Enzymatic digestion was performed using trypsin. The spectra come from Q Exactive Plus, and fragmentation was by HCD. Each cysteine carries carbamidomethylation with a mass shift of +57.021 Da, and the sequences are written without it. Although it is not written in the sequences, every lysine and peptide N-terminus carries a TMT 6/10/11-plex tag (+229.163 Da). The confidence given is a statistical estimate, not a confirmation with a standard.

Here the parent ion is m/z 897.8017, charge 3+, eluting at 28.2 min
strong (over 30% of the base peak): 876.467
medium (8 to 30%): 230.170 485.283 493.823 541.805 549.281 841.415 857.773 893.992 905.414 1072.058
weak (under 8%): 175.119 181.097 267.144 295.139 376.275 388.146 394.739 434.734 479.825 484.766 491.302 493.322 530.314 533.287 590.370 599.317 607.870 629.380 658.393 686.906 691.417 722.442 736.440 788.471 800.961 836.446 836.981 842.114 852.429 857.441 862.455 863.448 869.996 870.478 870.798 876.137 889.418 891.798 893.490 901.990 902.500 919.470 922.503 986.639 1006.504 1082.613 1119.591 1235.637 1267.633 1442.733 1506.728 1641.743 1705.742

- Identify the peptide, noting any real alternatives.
    GGSVVKPMTGVEADGPSDAGVM(+15.99)R (99%)

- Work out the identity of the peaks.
  y1+ (175.119); intact tag (230.170); y5-CH4SO+ (485.283); b6++ (493.823); b4+ (530.314); y5+ (549.281); b8++ (607.870); b5+ (629.380); b9++ (658.393); b10++ (686.906); b11++ (736.440); b12++ (800.961); y9-CH4SO+ (841.415); parent-CH4SO+++ (876.467); parent-H2O+++ (891.798); b14++ (893.992); y9+ (905.414); b15++ (922.503); b6+ (986.639); b18++ (1072.058); y17-CH4SO+ (1641.743); y17+ (1705.742)